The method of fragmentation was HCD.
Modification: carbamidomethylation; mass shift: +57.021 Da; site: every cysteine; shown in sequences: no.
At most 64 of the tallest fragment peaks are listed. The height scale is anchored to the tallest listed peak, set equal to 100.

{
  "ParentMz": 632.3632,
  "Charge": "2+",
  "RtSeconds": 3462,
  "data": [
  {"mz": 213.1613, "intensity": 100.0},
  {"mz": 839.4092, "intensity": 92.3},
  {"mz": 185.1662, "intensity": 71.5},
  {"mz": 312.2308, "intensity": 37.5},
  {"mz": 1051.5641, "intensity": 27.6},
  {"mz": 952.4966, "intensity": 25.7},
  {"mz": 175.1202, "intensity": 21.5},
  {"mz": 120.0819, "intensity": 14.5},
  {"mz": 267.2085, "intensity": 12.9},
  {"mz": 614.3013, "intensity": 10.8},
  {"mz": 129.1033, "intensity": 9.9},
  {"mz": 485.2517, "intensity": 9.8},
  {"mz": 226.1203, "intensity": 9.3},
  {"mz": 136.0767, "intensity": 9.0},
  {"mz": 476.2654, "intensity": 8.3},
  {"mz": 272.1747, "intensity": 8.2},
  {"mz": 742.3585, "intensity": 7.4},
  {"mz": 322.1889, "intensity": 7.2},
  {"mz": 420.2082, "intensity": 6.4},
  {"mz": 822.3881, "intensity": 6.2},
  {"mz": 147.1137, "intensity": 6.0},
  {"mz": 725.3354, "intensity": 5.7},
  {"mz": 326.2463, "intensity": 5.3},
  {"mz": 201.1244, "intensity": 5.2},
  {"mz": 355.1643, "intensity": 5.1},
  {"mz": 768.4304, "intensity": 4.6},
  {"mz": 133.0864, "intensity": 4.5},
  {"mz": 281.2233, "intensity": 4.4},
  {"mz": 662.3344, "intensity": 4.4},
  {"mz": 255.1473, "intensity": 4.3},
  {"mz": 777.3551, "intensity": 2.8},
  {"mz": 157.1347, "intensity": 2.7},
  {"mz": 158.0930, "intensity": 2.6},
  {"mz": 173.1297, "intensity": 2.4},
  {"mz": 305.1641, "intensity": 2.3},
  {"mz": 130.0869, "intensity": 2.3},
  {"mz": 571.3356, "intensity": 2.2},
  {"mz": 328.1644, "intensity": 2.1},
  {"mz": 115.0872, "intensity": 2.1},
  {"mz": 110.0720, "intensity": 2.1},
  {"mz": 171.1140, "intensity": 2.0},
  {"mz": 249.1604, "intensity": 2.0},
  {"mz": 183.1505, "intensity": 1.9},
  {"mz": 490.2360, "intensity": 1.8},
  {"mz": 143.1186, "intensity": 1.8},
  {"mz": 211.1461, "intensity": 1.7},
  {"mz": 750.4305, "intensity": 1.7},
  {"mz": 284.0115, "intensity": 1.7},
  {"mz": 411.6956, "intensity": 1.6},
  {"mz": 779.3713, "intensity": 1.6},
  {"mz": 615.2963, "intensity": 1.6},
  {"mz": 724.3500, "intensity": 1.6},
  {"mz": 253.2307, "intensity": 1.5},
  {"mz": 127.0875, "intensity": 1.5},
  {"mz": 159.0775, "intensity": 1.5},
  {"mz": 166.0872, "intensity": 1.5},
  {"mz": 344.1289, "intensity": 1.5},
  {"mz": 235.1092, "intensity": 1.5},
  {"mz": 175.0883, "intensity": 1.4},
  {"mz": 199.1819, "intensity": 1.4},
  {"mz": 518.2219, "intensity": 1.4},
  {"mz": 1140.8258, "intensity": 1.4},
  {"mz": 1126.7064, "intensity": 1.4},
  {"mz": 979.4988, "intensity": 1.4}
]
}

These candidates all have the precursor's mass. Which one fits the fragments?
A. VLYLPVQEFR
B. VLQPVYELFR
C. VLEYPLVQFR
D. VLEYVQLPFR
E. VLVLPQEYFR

It's E: VLVLPQEYFR.

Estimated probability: 0.99
Assigned peaks: imm. F 120.0819, imm. Y 136.0767, y1-NH3 158.0930, y1 175.1202, internal LP-CO 183.1505, a2 185.1662, internal LP 211.1461, b2 213.1613, internal PQ 226.1203, y2-NH3 305.1641, b3 312.2308, y2 322.1889, internal LVL 326.2463, internal PQE 355.1643, y6-NH3²⁺ 411.6956, y6²⁺ 420.2082, y3 485.2517, y4 614.3013, y5-H2O 724.3500, y5-NH3 725.3354, y5 742.3585, y6-NH3 822.3881, y6 839.4092, y7 952.4966, y8 1051.5641